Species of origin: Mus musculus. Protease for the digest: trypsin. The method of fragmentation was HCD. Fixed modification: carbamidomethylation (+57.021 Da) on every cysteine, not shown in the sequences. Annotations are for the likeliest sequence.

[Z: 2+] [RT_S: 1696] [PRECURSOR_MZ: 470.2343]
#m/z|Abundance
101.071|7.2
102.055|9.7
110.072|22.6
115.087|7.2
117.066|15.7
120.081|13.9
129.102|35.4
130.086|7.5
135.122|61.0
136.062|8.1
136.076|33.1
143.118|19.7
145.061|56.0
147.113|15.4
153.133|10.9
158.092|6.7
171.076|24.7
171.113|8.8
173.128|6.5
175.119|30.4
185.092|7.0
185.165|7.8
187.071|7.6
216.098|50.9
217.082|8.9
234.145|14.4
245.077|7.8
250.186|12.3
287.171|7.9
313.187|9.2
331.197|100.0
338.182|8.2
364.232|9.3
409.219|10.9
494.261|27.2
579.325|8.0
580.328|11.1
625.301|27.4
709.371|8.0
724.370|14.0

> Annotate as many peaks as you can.
y1 +K 147.113, y2 +S 234.145, y3 +P 331.197, y4 +Y 494.261, y5 +M 625.301, y6 +V 724.370, b2 +SG 145.061, b3 +A 216.098, y1-18 129.102, y1-17 130.086, y3-18 313.187, a2 117.066, AV-28 internal 143.118, AV internal 171.113, PS internal 185.092, imm. Y 136.076

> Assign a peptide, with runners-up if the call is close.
{"SGAVMYPSK": 0.99}

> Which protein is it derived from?
NADH dehydrogenase [ubiquinone] iron-sulfur protein 2, mitochondrial (Ndufs2, Q91WD5), residues 48 to 56.

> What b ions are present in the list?
b2 and b3.

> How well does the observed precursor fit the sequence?
The error is +1.0 ppm relative to the theoretical m/z of 470.2339.

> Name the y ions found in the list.
y1, y2, y3, y4, y5 and y6.